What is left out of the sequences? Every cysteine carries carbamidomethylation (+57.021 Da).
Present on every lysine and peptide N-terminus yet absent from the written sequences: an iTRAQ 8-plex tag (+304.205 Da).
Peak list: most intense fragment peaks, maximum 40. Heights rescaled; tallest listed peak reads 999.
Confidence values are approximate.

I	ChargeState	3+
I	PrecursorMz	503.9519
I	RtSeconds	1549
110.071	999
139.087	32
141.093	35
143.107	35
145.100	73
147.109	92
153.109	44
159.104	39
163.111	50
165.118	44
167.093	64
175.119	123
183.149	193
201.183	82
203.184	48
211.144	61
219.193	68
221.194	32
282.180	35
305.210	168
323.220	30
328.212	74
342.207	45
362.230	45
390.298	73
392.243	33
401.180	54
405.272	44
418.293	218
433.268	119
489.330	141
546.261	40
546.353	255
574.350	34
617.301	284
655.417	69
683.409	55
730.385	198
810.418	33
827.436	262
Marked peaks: 175.119 y1 +R; 546.261 y4 +QNE; 617.301 y5 +A; 730.385 y6 +L; 827.436 y7 +P; 418.293 b1 +I; 489.330 b2 +A; 546.353 b3 +G; 683.409 b4 +H; 342.207 b4++; 401.180 y3-NH3; 810.418 y7-NH3; 390.298 a1; 655.417 a4; 183.149 int. PL-CO; 211.144 int. PL; 282.180 int. PLA; 110.071 imm H; 305.210 cleaved tag
Candidate: IAGHPLAQNER
ID confidence: confident
Elemental formula: C58[13C]7H108N21[15N]O19
Monoisotopic mass: 1508.8366 Da
Matched intensity: 75%
Bond coverage: 8 of 10
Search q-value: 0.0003
Measured neutral mass: 1508.834 Da

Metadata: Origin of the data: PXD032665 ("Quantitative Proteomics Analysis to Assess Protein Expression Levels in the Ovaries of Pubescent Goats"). Origin (species): Capra hircus. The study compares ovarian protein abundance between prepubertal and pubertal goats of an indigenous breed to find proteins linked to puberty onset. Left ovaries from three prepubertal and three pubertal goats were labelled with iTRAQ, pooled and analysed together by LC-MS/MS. Sample conditions: strain: Anhui white goat; material: ovary; itraq mix: prepubertal and pubertal ovaries. Digestion protease: trypsin. The data come from Q Exactive HF.